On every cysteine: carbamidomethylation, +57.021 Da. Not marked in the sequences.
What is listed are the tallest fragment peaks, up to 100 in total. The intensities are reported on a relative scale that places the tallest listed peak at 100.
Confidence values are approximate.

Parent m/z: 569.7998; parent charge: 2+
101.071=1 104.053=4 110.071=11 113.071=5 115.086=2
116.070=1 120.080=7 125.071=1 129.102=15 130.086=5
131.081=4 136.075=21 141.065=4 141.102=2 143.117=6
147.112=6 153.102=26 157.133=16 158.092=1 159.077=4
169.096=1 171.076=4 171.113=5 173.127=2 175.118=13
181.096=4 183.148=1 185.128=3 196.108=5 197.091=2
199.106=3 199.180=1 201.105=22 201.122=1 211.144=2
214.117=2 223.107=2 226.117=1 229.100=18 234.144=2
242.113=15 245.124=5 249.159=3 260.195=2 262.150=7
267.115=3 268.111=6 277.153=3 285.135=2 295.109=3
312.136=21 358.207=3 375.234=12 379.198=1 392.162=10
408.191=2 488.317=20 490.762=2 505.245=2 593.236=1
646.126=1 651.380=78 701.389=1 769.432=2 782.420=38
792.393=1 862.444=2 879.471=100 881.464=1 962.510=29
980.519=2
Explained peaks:
175.118	y1 +R
262.150	y2 +S
375.234	y3 +L
488.317	y4 +L
651.380	y5 +Y
782.420	y6 +M
879.471	y7 +P
980.519	y8 +T
490.762	y8²⁺
159.077	b2 +AS
158.092	y1-NH3
245.124	y2-NH3
358.207	y3-NH3
862.444	y7-NH3
962.510	y8-H2O
141.065	b2-H2O
242.113	b3-H2O
131.081	a2
171.113	int(TP-CO)
173.127	int(LS-CO)
181.096	int(TP-H2O)
199.106	int(TP)
201.105	int(PM-CO)
201.122	int(LS)
229.100	int(PM)
249.159	int(YL-CO)
267.115	int(MY-CO)
277.153	int(YL)
295.109	int(MY)
392.162	int(PMY)
408.191	int(MYL)
505.245	int(PMYL)
104.053	immonium M
136.075	immonium Y
Candidate sequences:
1. ASTPMYLLSR, probability 99%
PTMs: none
Molecular formula: C50H83N13O15S
Monoisotopic mass: 1137.5852 Da
Error: -0.2 ppm
Cleavages seen: 8 of 9
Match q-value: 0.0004
Residues the ladder does not order: A1-S2

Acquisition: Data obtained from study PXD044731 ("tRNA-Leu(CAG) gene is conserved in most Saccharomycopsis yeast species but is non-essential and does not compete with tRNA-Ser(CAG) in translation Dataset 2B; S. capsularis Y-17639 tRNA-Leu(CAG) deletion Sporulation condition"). Source species: Saccharomycopsis capsularis. Recorded for this sample: strain: NRRL Y-17639; genotype: tRNA-Leu(CAG) deletion; material: cells; treatment: sporulation condition; medium: YM agar; time: 24 days at 25 °C. Digestion was done with trypsin. The instrument was Q Exactive. Note that fragments of known charge are reported as if singly charged.